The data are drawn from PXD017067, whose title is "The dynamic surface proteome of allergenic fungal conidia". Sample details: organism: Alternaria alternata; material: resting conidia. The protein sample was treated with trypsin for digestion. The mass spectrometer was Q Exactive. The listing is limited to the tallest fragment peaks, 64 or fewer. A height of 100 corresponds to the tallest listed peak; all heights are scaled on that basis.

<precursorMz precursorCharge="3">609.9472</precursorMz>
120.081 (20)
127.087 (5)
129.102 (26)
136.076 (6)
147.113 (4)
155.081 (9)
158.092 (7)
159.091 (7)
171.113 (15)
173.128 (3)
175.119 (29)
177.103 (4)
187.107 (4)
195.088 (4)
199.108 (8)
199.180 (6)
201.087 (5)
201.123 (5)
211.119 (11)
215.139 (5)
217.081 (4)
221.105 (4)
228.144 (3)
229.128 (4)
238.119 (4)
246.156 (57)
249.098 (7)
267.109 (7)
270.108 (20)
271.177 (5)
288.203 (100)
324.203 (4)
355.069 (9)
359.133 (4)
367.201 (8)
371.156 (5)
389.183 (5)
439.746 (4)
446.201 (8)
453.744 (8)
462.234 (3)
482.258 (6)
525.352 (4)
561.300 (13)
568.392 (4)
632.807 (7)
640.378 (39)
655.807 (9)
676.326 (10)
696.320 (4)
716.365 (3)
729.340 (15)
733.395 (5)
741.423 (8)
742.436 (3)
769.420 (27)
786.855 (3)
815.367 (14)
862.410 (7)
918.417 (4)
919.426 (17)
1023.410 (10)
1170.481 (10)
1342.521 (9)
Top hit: TPGDFGGNFSDSSRDIR
Chance of being right: 90%
Modified residues: none
Chemical formula: C76H114N24O29
Calculated mass: 1826.8184 Da
Precursor error: +0.8 ppm
Explained intensity: 40%
Cleavages seen: 7 of 16
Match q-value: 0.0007
Neutral mass: 1826.820 Da
Fragment ions: 288.203 = y2 | 175.119 = y1 | 270.108 = int PGD | 120.081 = imm. F | 171.113 = a2 | 729.340 = y13++ | 815.367 = y15++ | 655.807 = y12++ | 199.108 = b2 | 446.201 = int DSSR | 367.201 = y6++ | 158.092 = y1-NH3 | 271.177 = y2-NH3 | 733.395 = y6 | 371.156 = b4 | 238.119 = b3-H2O | 716.365 = y6-NH3 | 786.855 = y14++
Likely interfering peptide: ARILADEHGWDVTDAR (3+, m/z 608.97): 228.144 = b2 | 246.156 = y2 | 462.234 = y4 | 525.352 = b5 | 561.300 = y5 | 640.378 = b6 | 676.326 = y6 | 769.420 = b7 | 862.410 = y7 | 919.426 = y8